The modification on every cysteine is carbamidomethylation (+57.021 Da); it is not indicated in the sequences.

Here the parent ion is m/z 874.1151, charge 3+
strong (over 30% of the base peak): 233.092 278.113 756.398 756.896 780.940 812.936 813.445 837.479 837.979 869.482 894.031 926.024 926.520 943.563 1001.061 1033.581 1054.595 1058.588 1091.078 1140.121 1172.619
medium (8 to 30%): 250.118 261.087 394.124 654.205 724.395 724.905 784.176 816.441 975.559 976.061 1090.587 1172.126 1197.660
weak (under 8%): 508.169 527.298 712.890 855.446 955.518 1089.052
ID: YNYDDVLLLSQFIRPHGGM[Oxidation]LPR
Conf.: strong, 90%
Mods: oxidation on M19 | Monoisotopic mass: 2619.3268 Da | Bond coverage: 8 of 21 | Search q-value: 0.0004 | Observed mass: 2619.323 Da | Residues the ladder does not order: Y1-N2, Q11-R22
Peak identities: 712.890 = y12(2+), 756.398 = y13(2+) +S, 812.936 = y14(2+) +L, 869.482 = y15(2+) +L, 926.024 = y16(2+) +L, 975.559 = y17(2+) +V, 1090.587 = y19(2+) +DD, 1172.126 = y20(2+) +Y, 278.113 = b2 +YN, 816.441 = y8-64, 724.395 = y13-64(2+), 780.940 = y14-64(2+), 837.479 = y15-64(2+), 894.031 = y16-64(2+), 943.563 = y17-64(2+), 1058.588 = y19-64(2+), 1140.121 = y20-64(2+), 261.087 = b2-17, 654.205 = b5-17, 250.118 = a2, 394.124 = int YDD, 508.169 = int NYDD, 756.896 = y13(2+) iso1, 813.445 = y14(2+) iso1, 837.979 = y15-64(2+) iso1, 926.520 = y16(2+) iso1, 976.061 = y17(2+) iso1, 1172.619 = y20(2+) iso1

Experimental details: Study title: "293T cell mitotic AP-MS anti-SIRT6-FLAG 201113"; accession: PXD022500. Material from Homo sapiens was analysed. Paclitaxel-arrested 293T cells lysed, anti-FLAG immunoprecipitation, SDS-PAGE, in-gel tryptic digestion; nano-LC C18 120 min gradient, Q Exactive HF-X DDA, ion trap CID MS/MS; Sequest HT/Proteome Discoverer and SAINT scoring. The sample: strain: HEK293T; material: cells; treatment: paclitaxel (mitotic arrest); time: mitosis; medium: DMEM with 10% fetal bovine serum; extract: anti-FLAG immunoprecipitation, in-gel digest. Protease: trypsin. The peptide ions were fragmented by HCD.